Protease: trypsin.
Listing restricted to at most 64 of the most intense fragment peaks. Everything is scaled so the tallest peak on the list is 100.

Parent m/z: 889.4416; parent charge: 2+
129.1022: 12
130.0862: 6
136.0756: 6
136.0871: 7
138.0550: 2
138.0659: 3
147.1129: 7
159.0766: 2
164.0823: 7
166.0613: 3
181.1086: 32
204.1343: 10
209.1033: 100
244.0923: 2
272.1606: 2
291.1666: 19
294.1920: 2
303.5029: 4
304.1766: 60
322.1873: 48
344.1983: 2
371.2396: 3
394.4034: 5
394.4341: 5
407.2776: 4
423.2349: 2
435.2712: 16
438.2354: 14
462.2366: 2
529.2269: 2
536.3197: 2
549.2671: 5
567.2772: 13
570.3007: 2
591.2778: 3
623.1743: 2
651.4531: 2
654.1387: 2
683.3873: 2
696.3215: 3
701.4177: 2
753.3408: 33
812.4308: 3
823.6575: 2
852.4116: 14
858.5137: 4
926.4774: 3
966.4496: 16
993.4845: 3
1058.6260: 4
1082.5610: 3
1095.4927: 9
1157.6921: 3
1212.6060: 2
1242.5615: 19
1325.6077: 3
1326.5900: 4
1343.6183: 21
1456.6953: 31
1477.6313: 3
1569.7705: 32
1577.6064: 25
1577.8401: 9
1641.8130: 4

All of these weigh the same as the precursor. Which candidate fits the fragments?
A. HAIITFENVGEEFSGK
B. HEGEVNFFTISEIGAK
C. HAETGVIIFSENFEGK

HAIITFENVGEEFSGK, option A. The b and y ion matches total 22 for A, 1 for B and 4 for C.

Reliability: high
Interpreted peaks: [(147.1129, "y1"), (204.1343, "y2"), (291.1666, "y3"), (438.2354, "y4"), (567.2772, "y5"), (696.3215, "y6"), (753.3408, "y7"), (852.4116, "y8"), (966.4496, "y9"), (1095.4927, "y10"), (1242.5615, "y11"), (1343.6183, "y12"), (1456.6953, "y13"), (1569.7705, "y14"), (209.1033, "b2"), (322.1873, "b3"), (435.2712, "b4"), (536.3197, "b5"), (683.3873, "b6"), (812.4308, "b7"), (926.4774, "b8"), (1082.5610, "b10"), (129.1022, "y1-18"), (130.0862, "y1-17"), (549.2671, "y5-18"), (1325.6077, "y12-18"), (1326.5900, "y12-17"), (304.1766, "b3-18"), (181.1086, "a2"), (294.1920, "a3"), (407.2776, "a4"), (244.0923, "EN internal")]